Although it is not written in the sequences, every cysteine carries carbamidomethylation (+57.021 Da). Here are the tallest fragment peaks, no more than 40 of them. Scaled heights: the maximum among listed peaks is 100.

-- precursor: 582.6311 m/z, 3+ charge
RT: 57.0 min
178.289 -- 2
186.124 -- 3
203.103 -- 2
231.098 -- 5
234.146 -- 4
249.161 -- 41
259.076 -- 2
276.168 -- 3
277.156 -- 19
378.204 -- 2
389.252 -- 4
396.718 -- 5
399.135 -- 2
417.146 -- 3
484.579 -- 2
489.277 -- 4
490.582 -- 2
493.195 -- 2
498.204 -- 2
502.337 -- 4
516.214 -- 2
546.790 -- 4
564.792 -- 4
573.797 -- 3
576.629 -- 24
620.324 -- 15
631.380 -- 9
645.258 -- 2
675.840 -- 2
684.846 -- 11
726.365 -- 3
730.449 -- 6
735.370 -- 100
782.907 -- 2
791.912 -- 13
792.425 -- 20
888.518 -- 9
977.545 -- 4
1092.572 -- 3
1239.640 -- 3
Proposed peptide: YLTEFDGKPFQSVSK
Match confidence: 99%
Formula: C81H120N18O25; Share of listed intensity explained: 83%; Source protein: Chaperone protein HtpG (htpG, P0A6Z5); Residues: 471-485; Taxon: Escherichia coli; Measured neutral mass: 1744.871 Da; Stretches of unproven order: G7-K8, P9-V13, S14-K15
Annotated peaks: y2 = 234.146; y7 = 792.425; y7²⁺ = 396.718; y9 = 977.545; y9²⁺ = 489.277; y10 = 1092.572; y10²⁺ = 546.790; y11 = 1239.640; y11²⁺ = 620.324; y12²⁺ = 684.846; y13²⁺ = 735.370; y13³⁺ = 490.582; y14²⁺ = 791.912; b2 = 277.156; b3 = 378.204; y12-H2O²⁺ = 675.840; y13-H2O²⁺ = 726.365; y14-H2O²⁺ = 782.907; a2 = 249.161; parent-H2O³⁺ = 576.629; int. GK = 186.124; int. TE-CO = 203.103; int. TE = 231.098; int. TEFD = 493.195

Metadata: Biological source: Escherichia coli. Sample conditions: fraction: peptide SEC fraction 11. Proteolysis: trypsin. Data were collected with HCD fragmentation on Orbitrap Fusion Lumos.